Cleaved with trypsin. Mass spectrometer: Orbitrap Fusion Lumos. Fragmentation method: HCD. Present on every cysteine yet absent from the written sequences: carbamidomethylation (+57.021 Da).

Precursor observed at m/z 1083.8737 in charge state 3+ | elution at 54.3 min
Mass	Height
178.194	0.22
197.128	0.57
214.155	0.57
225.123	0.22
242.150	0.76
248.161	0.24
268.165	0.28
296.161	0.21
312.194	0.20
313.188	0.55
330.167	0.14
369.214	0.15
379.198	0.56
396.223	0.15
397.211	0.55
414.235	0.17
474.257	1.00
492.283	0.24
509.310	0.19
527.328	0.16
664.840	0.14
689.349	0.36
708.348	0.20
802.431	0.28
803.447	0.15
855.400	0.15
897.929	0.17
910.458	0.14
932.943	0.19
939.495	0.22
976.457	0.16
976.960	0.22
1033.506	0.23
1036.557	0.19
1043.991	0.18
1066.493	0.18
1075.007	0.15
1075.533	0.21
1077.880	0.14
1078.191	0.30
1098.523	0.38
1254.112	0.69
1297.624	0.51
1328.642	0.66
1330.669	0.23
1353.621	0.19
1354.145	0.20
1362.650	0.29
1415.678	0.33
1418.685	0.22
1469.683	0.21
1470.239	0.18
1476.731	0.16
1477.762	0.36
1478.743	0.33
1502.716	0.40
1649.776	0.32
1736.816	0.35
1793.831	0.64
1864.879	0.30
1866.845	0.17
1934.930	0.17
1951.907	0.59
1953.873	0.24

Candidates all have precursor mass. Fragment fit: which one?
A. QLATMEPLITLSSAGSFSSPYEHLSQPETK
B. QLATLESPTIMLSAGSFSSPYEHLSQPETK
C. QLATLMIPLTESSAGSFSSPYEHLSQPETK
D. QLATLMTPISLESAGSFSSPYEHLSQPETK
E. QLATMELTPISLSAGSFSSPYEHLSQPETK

B (QLATLESPTIMLSAGSFSSPYEHLSQPETK). The b and y ion matches total 21 for A, 25 for B, 22 for C, 22 for D and 21 for E.

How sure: very strong, 99%
Labelled peaks: 474.257 [y4], 242.150 [b2], 1254.112 [y23^2], 1328.642 [y11], 1793.831 [y16], 1951.907 [y18], 214.155 [a2], 397.211 [b4-17], 313.188 [b3], 1297.624 [y24^2], 1502.716 [y13], 1098.523 [y20^2], 689.349 [y6], 1736.816 [y15], 1415.678 [y12], 1649.776 [y14], 1078.191 [precursor-17^3], 1864.879 [y17], 802.431 [y7], 248.161 [y2], 939.495 [y8], 1418.685 [y26^2], 225.123 [b2-17], 976.960 [y18^2+i], 296.161 [b3-17], 708.348 [y12^2], 312.194 [internal-PTI], 932.943 [y17^2], 509.310 [b5-18], 1036.557 [b10-18], 1353.621 [y25-17^2], 414.235 [b4], 527.328 [b5], 976.457 [y18^2], 396.223 [b4-18], 1077.880 [precursor-18^3], 664.840 [y11^2], 330.167 [internal-LES]